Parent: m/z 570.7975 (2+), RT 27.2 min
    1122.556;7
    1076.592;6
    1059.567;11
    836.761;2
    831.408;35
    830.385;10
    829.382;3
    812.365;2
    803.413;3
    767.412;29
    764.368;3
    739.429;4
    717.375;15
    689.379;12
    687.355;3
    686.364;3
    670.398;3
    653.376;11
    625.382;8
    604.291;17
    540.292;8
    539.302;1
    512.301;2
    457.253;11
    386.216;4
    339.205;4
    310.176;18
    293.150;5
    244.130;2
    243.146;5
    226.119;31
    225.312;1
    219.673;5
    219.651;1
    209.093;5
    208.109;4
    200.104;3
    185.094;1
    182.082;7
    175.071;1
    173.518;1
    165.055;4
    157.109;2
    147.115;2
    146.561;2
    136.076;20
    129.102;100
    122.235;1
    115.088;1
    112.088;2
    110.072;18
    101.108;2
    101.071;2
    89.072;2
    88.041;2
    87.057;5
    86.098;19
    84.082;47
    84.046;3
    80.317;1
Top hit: RTQAM[Oxidation]LNKY
Match confidence: 99%
PTMs: oxidation on M5; Chemical formula: C48H81N15O15S; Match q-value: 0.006; Residues whose order the peaks leave open: R1-Q3
Peaks accounted for:
* 182.08 = y1+
* 310.18 = y2+
* 386.22 = b3+
* 457.25 = b4+
* 604.29 = b5+
* 717.38 = b6+
* 831.41 = b7+
* 293.15 = y2-NH3+
* 540.29 = b5-CH4SO+
* 653.38 = b6-CH4SO+
* 689.38 = a6+
* 84.05 = imm. Q-NH3
* 84.08 = imm. K-NH3
* 86.10 = imm. L/I
* 87.06 = imm. N
* 101.07 = imm. Q
* 101.11 = imm. K
* 112.09 = imm. R-NH3
* 136.08 = imm. Y

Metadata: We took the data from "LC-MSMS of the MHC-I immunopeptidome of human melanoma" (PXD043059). The material is from Homo sapiens. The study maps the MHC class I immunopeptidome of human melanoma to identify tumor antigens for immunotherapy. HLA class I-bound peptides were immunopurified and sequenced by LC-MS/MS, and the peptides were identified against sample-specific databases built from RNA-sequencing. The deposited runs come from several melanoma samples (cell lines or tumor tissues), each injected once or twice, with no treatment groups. The sample: extract: MHC class I immunoprecipitated peptides. There was no protease digestion in this experiment. Instrument = orbitrap.